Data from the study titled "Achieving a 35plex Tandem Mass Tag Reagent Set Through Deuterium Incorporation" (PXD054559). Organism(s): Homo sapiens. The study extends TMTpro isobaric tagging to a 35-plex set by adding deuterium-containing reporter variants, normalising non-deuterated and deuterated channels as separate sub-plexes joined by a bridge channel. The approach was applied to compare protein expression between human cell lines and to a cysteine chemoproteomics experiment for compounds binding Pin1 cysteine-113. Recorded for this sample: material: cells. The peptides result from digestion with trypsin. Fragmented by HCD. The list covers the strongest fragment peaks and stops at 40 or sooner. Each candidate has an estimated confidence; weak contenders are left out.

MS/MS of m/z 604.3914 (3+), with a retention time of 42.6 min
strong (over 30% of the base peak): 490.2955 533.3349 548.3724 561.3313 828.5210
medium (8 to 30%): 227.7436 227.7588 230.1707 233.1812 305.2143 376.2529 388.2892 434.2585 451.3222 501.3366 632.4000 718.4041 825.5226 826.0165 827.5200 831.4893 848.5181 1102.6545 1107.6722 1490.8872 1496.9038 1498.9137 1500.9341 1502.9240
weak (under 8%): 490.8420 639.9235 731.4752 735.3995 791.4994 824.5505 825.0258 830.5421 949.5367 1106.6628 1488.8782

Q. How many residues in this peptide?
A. Residue count: 8.

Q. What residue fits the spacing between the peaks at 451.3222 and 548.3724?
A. A difference of 97.0502 is observed; it matches proline (P), residue mass 97.0528.

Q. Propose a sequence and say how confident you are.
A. (+304.21)-EVANLK(+304.21)PK(+304.21) (almost certain)

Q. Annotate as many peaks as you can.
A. 548.3724 -> y(2), 632.4000 -> b(6)^2+, 434.2585 -> b(1), 718.4041 -> b(4), 305.2143 -> cleaved tag, 831.4893 -> b(5), 451.3222 -> y(1), 639.9235 -> y(6)^2+, 490.8420 -> y(3)^2+, 731.4752 -> internal ANLK(+304.21)

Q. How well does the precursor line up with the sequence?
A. Compared with the calculated m/z (604.3905), the error amounts to +1.4 ppm.

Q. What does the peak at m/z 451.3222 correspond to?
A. Peak at m/z 451.3222, assigned y(1): the last residue (K), charge 1+.